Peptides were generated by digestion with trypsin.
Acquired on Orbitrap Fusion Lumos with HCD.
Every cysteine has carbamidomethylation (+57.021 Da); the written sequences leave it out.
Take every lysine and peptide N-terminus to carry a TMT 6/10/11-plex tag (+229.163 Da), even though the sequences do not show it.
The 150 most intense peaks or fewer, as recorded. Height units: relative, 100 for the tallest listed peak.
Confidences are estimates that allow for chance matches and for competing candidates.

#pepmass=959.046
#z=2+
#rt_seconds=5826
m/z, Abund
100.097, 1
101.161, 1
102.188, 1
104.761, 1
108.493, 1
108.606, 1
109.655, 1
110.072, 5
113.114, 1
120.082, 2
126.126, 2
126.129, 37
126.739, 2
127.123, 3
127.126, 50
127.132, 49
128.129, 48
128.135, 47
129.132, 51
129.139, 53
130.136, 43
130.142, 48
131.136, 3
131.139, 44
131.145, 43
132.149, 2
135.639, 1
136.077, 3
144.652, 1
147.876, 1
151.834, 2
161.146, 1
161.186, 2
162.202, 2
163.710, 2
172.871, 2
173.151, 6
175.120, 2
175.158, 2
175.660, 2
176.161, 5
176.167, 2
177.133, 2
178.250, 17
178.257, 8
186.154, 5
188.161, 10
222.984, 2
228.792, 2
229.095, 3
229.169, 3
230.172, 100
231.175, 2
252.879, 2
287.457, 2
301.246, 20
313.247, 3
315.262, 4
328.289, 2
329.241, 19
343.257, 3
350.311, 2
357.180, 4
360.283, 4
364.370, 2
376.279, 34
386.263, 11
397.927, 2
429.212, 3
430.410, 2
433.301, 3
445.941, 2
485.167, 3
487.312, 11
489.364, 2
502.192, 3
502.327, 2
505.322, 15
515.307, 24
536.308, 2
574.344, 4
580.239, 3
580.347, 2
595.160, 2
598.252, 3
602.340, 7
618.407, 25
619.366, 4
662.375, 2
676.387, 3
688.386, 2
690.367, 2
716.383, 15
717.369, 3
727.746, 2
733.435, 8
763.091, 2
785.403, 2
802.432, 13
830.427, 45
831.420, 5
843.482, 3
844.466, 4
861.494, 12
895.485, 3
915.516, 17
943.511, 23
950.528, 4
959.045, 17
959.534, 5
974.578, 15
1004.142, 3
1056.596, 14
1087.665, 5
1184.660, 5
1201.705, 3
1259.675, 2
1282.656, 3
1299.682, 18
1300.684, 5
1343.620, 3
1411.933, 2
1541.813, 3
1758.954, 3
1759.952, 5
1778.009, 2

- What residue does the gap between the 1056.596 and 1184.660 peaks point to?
  Subtraction gives 128.064, which matches the residue mass of glutamine (Q) (128.059).

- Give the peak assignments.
    126.13 reporter
  126.13 reporter
  127.12 reporter
  127.13 reporter
  127.13 reporter
  128.13 reporter
  128.14 reporter
  129.13 reporter
  129.14 reporter
  130.14 reporter
  130.14 reporter
  131.14 reporter
  131.14 reporter
  131.15 reporter
  132.15 reporter iso1
  229.10 int NN
  230.17 whole tag
  231.18 whole tag iso1
  301.25 a1
  329.24 b1
  357.18 int LQD
  376.28 y1
  386.26 b2
  429.21 int SNNI
  487.31 a3
  505.32 y2
  515.31 b3
  574.34 a4
  602.34 b4
  618.41 y3
  688.39 a5
  716.38 b5
  733.44 y4
  802.43 a6
  830.43 b6
  843.48 y5-H2O
  844.47 y5-NH3
  861.49 y5
  915.52 a7
  943.51 b7
  950.53 precursor-NH3²⁺
  959.05 precursor²⁺
  974.58 y6
  1056.60 b8
  1087.67 y7
  1184.66 b9
  1201.71 y8
  1282.66 b10-NH3
  1299.68 b10
  1300.68 b10 iso1
  1541.81 b12

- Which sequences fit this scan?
  VGESNNILQDIEK
Match confidence: 99%

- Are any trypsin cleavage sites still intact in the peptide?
  No missed sites.

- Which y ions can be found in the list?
  y1, y2, y3, y4, y5, y6, y7 and y8.

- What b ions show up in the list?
  b1, b2, b3, b4, b5, b6, b7, b8, b9, b10 and b12.

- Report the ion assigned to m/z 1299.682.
  Assignment for m/z 1299.682: b10, i.e. the first 10 residues (VGESNNILQD), charge 1+.